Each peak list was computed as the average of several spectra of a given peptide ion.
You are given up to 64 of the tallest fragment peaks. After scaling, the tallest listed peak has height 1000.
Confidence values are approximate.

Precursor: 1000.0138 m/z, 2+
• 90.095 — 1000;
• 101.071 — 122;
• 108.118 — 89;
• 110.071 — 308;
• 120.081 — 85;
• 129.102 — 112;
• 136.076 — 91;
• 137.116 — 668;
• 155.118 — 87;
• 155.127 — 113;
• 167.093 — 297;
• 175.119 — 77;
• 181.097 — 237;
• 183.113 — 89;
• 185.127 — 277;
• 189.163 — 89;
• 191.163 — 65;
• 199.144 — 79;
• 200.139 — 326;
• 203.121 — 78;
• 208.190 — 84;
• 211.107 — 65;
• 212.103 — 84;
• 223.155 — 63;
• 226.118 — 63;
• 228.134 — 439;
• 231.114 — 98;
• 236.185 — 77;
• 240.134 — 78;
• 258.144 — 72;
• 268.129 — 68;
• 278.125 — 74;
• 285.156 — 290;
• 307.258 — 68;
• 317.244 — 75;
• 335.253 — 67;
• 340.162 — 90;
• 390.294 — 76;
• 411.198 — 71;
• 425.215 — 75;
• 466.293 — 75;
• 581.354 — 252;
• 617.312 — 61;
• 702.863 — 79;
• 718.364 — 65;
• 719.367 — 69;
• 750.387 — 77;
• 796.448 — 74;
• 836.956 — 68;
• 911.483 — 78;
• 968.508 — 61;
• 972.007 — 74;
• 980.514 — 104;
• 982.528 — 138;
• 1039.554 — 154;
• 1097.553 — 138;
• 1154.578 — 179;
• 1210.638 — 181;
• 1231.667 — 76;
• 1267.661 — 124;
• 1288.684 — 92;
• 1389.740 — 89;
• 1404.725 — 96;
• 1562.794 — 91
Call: NIGISAH(cam)IDAGKTTTTER(cam)
Confidence: 0.55
Competing matches: none in contention
Peak assignments: 110.071 imm H | 200.139 a2 | 211.107 b2-NH3 | 228.134 b2 | 268.129 b3-NH3 | 285.156 b3 | 750.387 b7 | 1231.667 y11-H2O

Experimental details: Organism of origin: Escherichia coli. MS2 fragmentation method: HCD.